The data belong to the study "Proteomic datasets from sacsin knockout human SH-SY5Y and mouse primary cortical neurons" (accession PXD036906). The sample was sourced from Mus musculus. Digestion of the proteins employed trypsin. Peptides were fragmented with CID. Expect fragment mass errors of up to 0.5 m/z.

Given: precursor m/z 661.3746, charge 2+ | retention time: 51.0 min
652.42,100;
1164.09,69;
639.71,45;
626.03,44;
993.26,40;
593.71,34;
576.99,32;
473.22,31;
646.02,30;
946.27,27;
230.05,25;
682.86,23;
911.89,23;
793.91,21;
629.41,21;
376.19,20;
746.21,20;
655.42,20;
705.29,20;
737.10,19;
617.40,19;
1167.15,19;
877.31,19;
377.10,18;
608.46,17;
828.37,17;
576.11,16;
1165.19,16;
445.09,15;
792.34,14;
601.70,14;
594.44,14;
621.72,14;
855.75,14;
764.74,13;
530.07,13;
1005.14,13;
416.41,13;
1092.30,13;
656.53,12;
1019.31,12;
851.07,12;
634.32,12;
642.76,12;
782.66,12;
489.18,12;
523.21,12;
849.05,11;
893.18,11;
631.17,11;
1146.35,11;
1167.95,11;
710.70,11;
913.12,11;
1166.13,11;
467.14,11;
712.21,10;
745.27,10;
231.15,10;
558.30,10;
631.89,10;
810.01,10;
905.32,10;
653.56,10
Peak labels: y5 617.40 | y7 +LF 877.31 | b2 +(tmt)-SQ 445.09 | b3 +L 558.30 | b4 +F 705.29 | b5 +S 792.34 | b6 +L 905.32 | b7 +N 1019.31 | y4 or a3 530.07 | precursor-H2O 2+ 652.42
What it could be:
1. (tmt)-SQLFSLNQR 99%
Formula: C55[13C]4H97N16[15N]O17 | Theoretical neutral mass: 1320.7353 Da | Explained intensity: 19% | Backbone bonds with an ion: 6 of 8 | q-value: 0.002 | From protein: Protocadherin gamma A6 (Pcdhga6, Q91XY2) | Location: 72-80 | Protein's organism: Mus musculus | Order not shown by the fragments: S1-Q2, Q8-R9